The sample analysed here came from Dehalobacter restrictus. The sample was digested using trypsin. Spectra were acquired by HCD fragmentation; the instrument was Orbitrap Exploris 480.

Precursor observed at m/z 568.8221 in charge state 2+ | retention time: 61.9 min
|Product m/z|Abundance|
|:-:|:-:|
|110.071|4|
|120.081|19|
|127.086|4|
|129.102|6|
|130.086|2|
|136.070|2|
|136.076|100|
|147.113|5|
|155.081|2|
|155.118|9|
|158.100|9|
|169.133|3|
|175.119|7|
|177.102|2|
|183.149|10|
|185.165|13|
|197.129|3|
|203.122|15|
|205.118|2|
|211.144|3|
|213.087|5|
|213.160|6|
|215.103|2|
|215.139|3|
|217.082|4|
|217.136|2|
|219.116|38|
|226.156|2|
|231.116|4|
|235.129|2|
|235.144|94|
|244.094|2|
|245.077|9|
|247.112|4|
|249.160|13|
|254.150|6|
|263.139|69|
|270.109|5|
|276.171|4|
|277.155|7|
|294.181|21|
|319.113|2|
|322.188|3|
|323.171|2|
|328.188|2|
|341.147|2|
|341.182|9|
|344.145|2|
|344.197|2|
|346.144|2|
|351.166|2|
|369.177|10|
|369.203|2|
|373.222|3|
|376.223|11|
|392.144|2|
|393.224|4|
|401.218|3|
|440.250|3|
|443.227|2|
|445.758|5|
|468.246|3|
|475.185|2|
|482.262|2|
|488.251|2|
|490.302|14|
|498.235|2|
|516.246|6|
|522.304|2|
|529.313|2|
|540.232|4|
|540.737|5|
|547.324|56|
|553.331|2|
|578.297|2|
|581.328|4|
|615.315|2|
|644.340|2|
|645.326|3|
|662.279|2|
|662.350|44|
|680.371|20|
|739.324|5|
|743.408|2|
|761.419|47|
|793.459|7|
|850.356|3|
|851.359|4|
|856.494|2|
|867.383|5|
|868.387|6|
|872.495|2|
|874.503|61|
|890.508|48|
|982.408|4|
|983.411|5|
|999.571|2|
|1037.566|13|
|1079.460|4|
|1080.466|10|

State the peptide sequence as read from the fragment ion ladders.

The precursor, m/z 568.8221 with charge state 2+, has neutral mass 1135.630 Da.

y ladder from the C-terminus, baseline water + proton = 19.018:
y1 147.113: +128.095 = K
y2 294.181: +147.068 = F
y4 490.302: +196.121 = a gap that could be P + V
y5 547.324: +57.022 = G
y6 662.350: +115.026 = D
y7 761.419: +99.069 = V
y8 874.503: +113.084 = L/I
y9 1037.566: +163.063 = Y
Subtract the last y ion from the whole peptide (MH+): 99.07 = V

b-ion ladder, read starting at the N-terminus, from a single proton (1.007):
b2 263.139: +262.132 = a gap that could be V + Y
b3 376.223: +113.084 = L/I

From these steps alone: VYLVDG<gap 196.121>FK. I and L are not distinguished.

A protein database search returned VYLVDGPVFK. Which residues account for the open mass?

PV weighs 196.121, for the gap of 196.121.
Total: 1135.628 Da calculated, 1135.630 Da from the precursor.

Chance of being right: 0.99
What each peak is: immonium F 120.08 | internal GP-CO 127.09 | y1-H2O 129.10 | y1-NH3 130.09 | immonium Y 136.08 | y1 147.11 | internal GP 155.08 | internal PV-CO 169.13 | internal LV-CO 185.17 | internal PV 197.13 | internal LV 213.16 | internal VD 215.10 | a2 235.14 | internal GPV 254.15 | b2 263.14 | internal DGP 270.11 | y2-H2O 276.17 | y2-NH3 277.16 | y2 294.18 | internal LVD 328.19 | internal PVF 344.20 | internal VDGP 369.18 | b3 376.22 | internal GPVF 401.22 | y4 490.30 | y5 547.32 | y6-H2O 644.34 | y6-NH3 645.33 | y6 662.35 | y7-H2O 743.41 | y7 761.42 | y8-H2O 856.49 | y8 874.50 | y9 1037.57
Further peaks fit a co-eluting peptide: M(+15.99)VPIGTIFSR [z=2] - y1 175.12 | b2 247.11 | y4 522.30 | b6 615.32 | y6 680.37 | y7 793.46 | y8 890.51